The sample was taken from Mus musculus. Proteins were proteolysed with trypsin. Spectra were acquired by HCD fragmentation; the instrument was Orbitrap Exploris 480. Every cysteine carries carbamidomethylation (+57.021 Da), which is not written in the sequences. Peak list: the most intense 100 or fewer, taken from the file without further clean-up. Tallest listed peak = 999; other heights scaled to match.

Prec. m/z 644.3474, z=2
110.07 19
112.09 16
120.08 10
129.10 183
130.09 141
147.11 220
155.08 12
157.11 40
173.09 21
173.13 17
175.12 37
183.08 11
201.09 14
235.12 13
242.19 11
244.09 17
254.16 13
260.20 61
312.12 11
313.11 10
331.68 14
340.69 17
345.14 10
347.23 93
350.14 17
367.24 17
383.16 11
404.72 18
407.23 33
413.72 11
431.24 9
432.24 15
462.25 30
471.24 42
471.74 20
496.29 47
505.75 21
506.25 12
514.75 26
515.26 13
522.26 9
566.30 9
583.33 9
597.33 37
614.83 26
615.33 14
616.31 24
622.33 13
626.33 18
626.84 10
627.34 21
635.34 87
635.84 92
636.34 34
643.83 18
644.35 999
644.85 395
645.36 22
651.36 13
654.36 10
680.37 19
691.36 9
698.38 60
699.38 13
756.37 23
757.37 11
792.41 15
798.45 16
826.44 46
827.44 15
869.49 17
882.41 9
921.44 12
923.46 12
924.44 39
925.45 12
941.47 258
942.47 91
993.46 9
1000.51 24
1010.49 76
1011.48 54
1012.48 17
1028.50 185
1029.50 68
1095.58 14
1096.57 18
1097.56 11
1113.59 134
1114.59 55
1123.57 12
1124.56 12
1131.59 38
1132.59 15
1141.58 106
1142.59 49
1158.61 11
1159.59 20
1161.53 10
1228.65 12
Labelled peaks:
| m/z | ion |
|---|---|
| 112.09 | imm(R-NH3) |
| 129.10 | y1-H2O |
| 130.09 | y1-NH3 |
| 147.11 | y1 |
| 242.19 | y2-H2O |
| 244.09 | QD internal |
| 254.16 | b2 |
| 260.20 | y2 |
| 340.69 | b6-H2O²⁺ |
| 345.14 | TQD internal |
| 347.23 | y3 |
| 367.24 | b3 |
| 404.72 | b7-H2O²⁺ |
| 413.72 | b7²⁺ |
| 462.25 | y4 |
| 471.24 | b8²⁺ |
| 471.74 | b8²⁺ iso1 |
| 496.29 | b4 |
| 505.75 | b9-H2O²⁺ |
| 506.25 | b9-H2O²⁺ iso1 |
| 514.75 | b9²⁺ |
| 515.26 | b9²⁺ iso1 |
| 566.30 | y10²⁺ |
| 597.33 | b5 |
| 635.34 | precursor-H2O²⁺ |
| 635.84 | precursor-NH3²⁺ |
| 636.34 | precursor-NH3²⁺ iso1 |
| 644.35 | precursor²⁺ |
| 644.85 | precursor²⁺ iso1 |
| 680.37 | b6-H2O |
| 691.36 | y6 |
| 698.38 | b6 |
| 699.38 | b6 iso1 |
| 792.41 | y7 |
| 798.45 | a7 |
| 826.44 | b7 |
| 827.44 | b7 iso1 |
| 923.46 | b8-H2O |
| 924.44 | b8-NH3 |
| 925.45 | b8-NH3 iso1 |
| 941.47 | b8 |
| 942.47 | b8 iso1 |
| 1000.51 | a9 |
| 1010.49 | b9-H2O |
| 1011.48 | b9-H2O iso1 |
| 1012.48 | b9-H2O iso2 |
| 1028.50 | b9 |
| 1029.50 | b9 iso1 |
| 1113.59 | a10 |
| 1114.59 | a10 iso1 |
| 1123.57 | b10-H2O |
| 1124.56 | b10-NH3 |
| 1131.59 | y10 |
| 1132.59 | y10 iso1 |
| 1141.58 | b10 |
| 1142.59 | b10 iso1 |
Likeliest peptide: RPLETTQDSLK
ID confidence: confident
Mods: none
Elemental formula: C54H94N16O20
Precursor error: -2.2 ppm
Intensity explained: 86%
Backbone bonds with an ion: 10 of 10
From protein: HCLS1-binding protein 3 (Hs1bp3, Q3TC93)
Location: 258-268
Protein's organism: Mus musculus
Residues the ladder does not order: none